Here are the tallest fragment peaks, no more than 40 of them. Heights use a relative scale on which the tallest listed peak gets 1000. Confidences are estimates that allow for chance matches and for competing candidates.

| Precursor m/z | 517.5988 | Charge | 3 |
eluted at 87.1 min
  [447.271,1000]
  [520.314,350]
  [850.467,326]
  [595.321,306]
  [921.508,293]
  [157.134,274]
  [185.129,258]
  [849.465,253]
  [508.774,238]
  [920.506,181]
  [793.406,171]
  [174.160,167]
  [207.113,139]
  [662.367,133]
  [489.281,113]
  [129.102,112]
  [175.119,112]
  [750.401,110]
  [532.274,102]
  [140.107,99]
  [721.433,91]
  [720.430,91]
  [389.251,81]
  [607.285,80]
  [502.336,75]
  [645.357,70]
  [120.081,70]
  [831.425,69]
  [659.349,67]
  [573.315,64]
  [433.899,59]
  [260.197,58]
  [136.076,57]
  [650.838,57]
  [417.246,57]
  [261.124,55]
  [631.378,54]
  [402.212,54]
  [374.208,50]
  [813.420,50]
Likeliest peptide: YRADTLGELDLER - very likely, 90%
Formula: C66H107N19O24; Theoretical neutral mass: 1549.7736 Da; Precursor mass error: +0.6 ppm; Neutral mass: 1549.775 Da
Fragment ions:
175.119 → y1
417.246 → y3
532.274 → y4
645.357 → y5
831.425 → y7
607.285 → b5
136.076 → Imm-Y
Further peaks fit a co-eluting peptide: QLMC[Carbamidomethyl]LLTR (2+, m/z 517.78): y3 389.251, y4 502.336, y5 662.367, y6 793.406

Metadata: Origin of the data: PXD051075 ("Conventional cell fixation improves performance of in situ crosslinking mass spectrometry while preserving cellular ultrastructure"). The study covers Escherichia coli and Homo sapiens. Recorded for this sample: strain: A549; material: cells; treatment: 4% formaldehyde fixation; dose: 1 mM labeling reagent; time: 30 min labeling; medium: Ham's F-12K with 10% FBS. Proteins were proteolysed with trypsin. Acquired on Orbitrap Eclipse with HCD.